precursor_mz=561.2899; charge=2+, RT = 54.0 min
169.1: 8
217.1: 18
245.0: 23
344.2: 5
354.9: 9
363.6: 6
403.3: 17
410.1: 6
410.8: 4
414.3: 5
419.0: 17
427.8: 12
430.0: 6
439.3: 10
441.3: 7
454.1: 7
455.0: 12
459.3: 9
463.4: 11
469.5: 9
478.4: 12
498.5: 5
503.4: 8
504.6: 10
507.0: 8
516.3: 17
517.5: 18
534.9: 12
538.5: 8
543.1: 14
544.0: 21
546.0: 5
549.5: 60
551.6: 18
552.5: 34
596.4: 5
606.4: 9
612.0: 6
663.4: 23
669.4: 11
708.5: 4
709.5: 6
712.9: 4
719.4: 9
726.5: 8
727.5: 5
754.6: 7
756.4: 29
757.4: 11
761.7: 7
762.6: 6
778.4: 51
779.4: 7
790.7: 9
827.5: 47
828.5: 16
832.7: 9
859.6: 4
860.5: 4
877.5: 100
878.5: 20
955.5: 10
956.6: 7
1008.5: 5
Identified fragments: y7 at 877.5 | y6 at 778.4 | precursor-18(2+) at 552.5 | y5 at 663.4 | b2 at 245.0 | y7 13C at 878.5 | a2 at 217.1 | y4 at 516.3 | y3 at 403.3 | y7(2+) at 439.3 | b6 at 719.4 | b4 at 459.3 | b5 at 606.4 | y6 13C at 779.4 | b4-18 at 441.3 | b3 at 344.2 | y8 at 1008.5 | y7-18 at 859.6
Best candidate: IMVDFLNNR
Chance of being right: 99%
Mods: none; Chemical formula: C49H80N14O14S; Explained intensity: 41%; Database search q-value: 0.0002; Residues the ladder does not order: N7-R9

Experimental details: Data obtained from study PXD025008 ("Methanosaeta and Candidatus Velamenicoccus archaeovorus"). Digestion of the proteins employed trypsin. MS instrument: LTQ Orbitrap Velos | fragmentation: CID. Fragment m/z values are accurate only to about 0.5.